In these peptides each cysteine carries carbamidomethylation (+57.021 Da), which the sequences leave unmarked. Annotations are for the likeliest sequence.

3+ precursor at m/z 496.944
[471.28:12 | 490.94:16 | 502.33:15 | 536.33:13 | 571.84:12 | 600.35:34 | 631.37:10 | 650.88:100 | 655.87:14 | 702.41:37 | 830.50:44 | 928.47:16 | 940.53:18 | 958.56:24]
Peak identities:
- 502.33: y4
- 631.37: y5
- 702.41: y6
- 830.50: y7
- 958.56: y8
- 536.33: y9++
- 571.84: y10++
- 600.35: y11++
- 650.88: y12++
- 940.53: y8-H2O
- 471.28: y8-NH3++
- 490.94: precursor-H2O+++
Peptide: GMTGAIQKAEEILK - 99%
Calculated mass: 1487.8018 Da
Share of listed intensity explained: 92%
Bond coverage: 9 of 13
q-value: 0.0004
Organism: Arabidopsis thaliana
Precursor neutral mass: 1487.810 Da
Order not shown by the fragments: G1-M2, E11-K14

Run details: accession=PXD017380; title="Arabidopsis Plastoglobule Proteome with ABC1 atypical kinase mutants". Biological source: Arabidopsis thaliana. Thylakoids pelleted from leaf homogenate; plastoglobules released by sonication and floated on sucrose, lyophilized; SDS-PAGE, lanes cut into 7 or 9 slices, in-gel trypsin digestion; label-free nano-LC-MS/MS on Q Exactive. Experimental condition: strain: Col-0; time: 2.5 weeks growth; medium: soil, 16 hour photoperiod. Protease: trypsin. Instrument used: Q Exactive.